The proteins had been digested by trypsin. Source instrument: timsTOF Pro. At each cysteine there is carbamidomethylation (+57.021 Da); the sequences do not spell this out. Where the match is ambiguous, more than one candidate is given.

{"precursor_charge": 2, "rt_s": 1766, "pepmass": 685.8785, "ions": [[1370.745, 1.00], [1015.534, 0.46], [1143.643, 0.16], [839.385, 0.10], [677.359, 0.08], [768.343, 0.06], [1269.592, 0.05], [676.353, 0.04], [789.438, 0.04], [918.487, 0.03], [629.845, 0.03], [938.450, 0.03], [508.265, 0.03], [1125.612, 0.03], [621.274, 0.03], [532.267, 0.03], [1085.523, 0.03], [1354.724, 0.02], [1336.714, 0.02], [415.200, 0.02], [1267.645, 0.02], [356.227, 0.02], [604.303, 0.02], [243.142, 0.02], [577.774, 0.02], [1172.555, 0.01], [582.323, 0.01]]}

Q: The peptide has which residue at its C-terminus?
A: R, that is, arginine.

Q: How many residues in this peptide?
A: 11 residues in total.

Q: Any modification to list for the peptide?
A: No, none to report.

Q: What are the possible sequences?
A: LNKPEIALMWR - confident, 99%

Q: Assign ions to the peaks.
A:
356.227	b3
508.265	y8++
582.323	b5
676.353	y5
677.359	precursor-NH3++
789.438	y6
918.487	y7
1015.534	y8
1125.612	y9-H2O
1143.643	y9
1370.745	precursor